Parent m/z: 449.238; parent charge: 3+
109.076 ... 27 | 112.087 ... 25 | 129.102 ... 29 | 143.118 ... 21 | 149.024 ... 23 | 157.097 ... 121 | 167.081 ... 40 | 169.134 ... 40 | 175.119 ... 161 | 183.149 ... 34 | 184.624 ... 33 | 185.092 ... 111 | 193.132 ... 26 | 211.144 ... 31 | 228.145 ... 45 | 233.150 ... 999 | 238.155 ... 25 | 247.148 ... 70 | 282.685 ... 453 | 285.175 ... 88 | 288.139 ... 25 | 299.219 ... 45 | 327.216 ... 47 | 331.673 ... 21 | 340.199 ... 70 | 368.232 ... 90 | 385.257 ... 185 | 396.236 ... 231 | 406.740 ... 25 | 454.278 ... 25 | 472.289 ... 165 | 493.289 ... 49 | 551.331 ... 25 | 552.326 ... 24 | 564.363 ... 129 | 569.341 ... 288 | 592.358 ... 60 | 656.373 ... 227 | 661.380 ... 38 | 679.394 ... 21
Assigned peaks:
y1	175.119
y3	385.257
y3++	193.132
y4	472.289
y5	569.341
y5++	285.175
y6	656.373
b2	228.145
b3	327.216
y3-NH3	368.232
y4-H2O	454.278
y5-H2O	551.331
b4-H3PO4	396.236
b5-H3PO4	493.289
b5-H3PO4++	247.148
b6-H3PO4	592.358
b7-H3PO4	679.394
b7-H3PO4++	340.199
a3	299.219
internal-SP-CO	157.097
internal-SP-H2O	167.081
internal-PL-CO	183.149
internal-SP	185.092
internal-PL	211.144
imm R-NH3	112.087
Sequence: RAVS[Phospho]PVSPSPLR, very strong, 99%
Mods: phosphorylation on S4; Calculated monoisotopic mass: 1344.6915 Da; Matched intensity: 54%; Bond coverage: 7 of 11; Source protein: Calmodulin (NCU00171, Q7RXB6); Location: 40-51; Observed mass: 1344.692 Da

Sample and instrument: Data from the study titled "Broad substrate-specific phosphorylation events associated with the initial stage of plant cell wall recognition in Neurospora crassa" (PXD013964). Biological source: Neurospora crassa. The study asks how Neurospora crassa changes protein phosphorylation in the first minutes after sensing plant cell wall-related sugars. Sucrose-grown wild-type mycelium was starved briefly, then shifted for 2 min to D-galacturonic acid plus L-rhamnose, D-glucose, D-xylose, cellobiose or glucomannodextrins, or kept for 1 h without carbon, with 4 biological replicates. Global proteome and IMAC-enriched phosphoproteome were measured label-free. Digestion: trypsin. Run on Q Exactive.